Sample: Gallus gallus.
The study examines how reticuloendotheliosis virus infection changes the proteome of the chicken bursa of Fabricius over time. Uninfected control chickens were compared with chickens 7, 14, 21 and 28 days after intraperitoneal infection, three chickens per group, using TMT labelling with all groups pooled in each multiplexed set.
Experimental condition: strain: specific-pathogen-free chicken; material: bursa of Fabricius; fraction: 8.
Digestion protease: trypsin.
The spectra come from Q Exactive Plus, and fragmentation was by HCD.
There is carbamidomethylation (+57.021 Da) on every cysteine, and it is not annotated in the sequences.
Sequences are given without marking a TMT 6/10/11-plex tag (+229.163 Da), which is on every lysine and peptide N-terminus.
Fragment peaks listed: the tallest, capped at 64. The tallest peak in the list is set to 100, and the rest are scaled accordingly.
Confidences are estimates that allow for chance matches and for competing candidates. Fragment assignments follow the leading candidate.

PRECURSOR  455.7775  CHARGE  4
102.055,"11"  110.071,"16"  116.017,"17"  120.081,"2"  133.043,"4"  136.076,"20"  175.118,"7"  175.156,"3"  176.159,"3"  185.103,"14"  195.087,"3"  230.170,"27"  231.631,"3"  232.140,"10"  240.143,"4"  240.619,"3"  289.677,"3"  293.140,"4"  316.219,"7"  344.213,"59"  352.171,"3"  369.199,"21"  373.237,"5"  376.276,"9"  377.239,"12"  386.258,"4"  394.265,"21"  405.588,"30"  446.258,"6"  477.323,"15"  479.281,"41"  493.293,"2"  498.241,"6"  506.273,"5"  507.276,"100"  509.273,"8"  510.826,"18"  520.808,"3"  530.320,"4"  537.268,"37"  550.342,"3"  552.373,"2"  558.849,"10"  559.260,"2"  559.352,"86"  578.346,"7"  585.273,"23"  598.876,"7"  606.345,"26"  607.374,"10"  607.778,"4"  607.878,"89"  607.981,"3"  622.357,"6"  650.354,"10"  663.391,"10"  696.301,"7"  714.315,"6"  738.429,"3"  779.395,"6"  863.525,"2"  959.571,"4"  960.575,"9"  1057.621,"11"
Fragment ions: y1 at 376.276 | y2 at 477.323 | y4 at 663.391 | y5^2+ at 510.826 | y6^2+ at 559.352 | y6^3+ at 373.237 | y7^3+ at 405.588 | b1 at 344.213 | b2 at 507.276 | b3 at 606.345 | y6-H2O^2+ at 550.342 | y7-H2O^2+ at 598.876 | a1 at 316.219 | a2 at 479.281 | a3 at 578.346 | PPK internal at 552.373 | PPKGE internal at 738.429 | E immonium at 102.055 | Y immonium at 136.076 | cleaved tag at 230.170
Assignment: NYVPPKGETK
Confidence: almost certain
Theoretical neutral mass: 1819.0812 Da
Bonds covered: 8 of 9
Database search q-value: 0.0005
From protein: High mobility group protein B1 (HMGB1, Q9YH06)
Location: 77-86
Species: Gallus gallus
Observed mass: 1819.081 Da
Order not fixed by the main ion series: G7-E8